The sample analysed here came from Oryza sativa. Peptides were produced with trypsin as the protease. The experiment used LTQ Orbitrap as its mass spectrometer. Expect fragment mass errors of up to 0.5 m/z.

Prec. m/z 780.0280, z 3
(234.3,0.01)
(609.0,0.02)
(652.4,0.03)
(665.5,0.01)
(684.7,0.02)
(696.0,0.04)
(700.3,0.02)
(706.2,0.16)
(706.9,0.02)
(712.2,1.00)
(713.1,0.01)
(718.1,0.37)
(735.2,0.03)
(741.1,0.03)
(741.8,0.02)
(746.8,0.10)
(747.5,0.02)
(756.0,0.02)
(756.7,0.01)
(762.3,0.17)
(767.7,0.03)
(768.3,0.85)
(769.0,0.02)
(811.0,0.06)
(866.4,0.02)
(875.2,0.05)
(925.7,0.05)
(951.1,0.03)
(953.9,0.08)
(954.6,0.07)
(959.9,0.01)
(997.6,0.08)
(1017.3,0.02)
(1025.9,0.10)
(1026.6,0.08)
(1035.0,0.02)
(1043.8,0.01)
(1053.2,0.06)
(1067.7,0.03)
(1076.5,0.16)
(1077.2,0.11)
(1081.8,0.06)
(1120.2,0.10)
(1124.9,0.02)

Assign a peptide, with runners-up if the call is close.
VSTGSGTQETSSPSTEKPVEDSK, probability 0.99

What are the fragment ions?
712.2	y21-H2O+++
718.1	y21+++ or b8+
1076.5	y21++
746.8	y14++
1025.9	y20++
1120.2	y22++
953.9	y18++
997.6	y19++
1053.2	b21++
811.0	y15++
925.7	y17++
875.2	y16++
652.4	y12++
700.3	b8-H2O+